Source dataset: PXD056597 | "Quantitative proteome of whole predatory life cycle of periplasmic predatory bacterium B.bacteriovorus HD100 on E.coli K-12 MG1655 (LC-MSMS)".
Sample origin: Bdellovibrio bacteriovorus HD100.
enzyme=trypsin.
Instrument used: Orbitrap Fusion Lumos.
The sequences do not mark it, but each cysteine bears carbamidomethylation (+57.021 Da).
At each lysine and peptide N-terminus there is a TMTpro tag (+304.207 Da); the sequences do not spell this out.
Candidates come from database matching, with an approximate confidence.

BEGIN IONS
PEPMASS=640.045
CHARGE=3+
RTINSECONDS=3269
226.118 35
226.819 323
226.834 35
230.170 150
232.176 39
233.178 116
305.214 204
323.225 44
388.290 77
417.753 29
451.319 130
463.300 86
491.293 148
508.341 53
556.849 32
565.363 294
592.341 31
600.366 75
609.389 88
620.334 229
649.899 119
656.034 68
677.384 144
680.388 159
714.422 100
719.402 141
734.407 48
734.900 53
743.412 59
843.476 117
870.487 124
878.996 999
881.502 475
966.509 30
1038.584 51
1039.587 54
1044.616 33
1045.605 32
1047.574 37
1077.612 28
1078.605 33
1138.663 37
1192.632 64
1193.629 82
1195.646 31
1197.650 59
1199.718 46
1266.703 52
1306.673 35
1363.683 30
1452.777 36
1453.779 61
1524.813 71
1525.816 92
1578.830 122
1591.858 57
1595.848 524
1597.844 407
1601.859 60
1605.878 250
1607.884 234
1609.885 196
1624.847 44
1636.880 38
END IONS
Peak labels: 565.363 = y2+ | 620.334 = b2+ | 305.214 = intact tag | 680.388 = y3+ | 491.293 = b1+ | 677.384 = b6++ | 719.402 = b3+ | 451.319 = y1+ | 649.899 = y6++ | 714.422 = y7++ | 463.300 = a1+ | 600.366 = y5++ | 734.407 = b7++ | 1199.718 = y5+ | 556.849 = y4++ | 592.341 = a2+
Potential peptides:
  WEVSKDNK [99%]
Mods: only the fixed ones; Monoisotopic mass: 1917.1141 Da; Share of listed intensity explained: 26%; Bonds covered: 7 of 7; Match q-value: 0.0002; Source protein: ABC-type Dipeptide transport protein, periplasmic (dppA, Q6MQU9); Organism: Bdellovibrio bacteriovorus; Neutral mass: 1917.113 Da; Residues whose order the peaks leave open: none